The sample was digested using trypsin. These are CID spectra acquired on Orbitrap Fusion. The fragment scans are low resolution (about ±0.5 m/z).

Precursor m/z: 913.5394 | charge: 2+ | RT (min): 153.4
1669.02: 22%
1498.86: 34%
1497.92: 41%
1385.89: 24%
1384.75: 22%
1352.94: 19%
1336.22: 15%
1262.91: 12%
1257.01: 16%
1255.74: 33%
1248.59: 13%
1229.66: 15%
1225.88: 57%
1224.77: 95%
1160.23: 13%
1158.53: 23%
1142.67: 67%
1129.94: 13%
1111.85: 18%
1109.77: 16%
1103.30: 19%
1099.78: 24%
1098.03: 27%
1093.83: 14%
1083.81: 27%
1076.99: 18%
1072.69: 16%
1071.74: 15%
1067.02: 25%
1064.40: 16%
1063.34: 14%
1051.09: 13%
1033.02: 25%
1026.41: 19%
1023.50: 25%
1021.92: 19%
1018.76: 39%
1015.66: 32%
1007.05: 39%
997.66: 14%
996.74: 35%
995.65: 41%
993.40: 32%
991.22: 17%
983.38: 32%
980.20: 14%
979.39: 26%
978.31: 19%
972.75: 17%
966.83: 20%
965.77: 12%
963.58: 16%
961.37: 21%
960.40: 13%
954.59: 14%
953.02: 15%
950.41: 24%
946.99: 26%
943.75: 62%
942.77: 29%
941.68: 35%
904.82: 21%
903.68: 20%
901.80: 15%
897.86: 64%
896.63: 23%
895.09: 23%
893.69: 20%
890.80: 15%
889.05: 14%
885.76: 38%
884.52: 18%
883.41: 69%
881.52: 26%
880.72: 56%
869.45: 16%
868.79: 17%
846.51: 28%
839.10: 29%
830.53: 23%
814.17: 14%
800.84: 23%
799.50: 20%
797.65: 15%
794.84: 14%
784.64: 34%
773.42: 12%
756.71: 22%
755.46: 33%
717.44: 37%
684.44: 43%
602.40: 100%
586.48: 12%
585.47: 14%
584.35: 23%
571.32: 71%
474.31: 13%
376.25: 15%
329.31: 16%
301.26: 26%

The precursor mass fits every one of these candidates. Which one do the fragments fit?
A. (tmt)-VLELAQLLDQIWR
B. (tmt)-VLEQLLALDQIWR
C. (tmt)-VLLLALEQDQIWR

Which one? A, (tmt)-VLELAQLLDQIWR. How many b and y ions match? 19 for A, 14 for B and 10 for C.

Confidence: 99%
Fragment ions: 602.40 y4, 1224.77 b9, 571.32 b3, 1142.67 y9, 943.75 y7, 1225.88 b9 isotope, 684.44 b4, 1497.92 y12, 717.44 y5, 1498.86 y12 isotope, 1255.74 y10, 755.46 b5, 301.26 a1, 830.53 y6, 584.35 y4-H2O, 1384.75 y11, 904.82 parent-H2O++, 1352.94 b10, 1109.77 b8, 329.31 b1, 1071.74 y8, 474.31 y3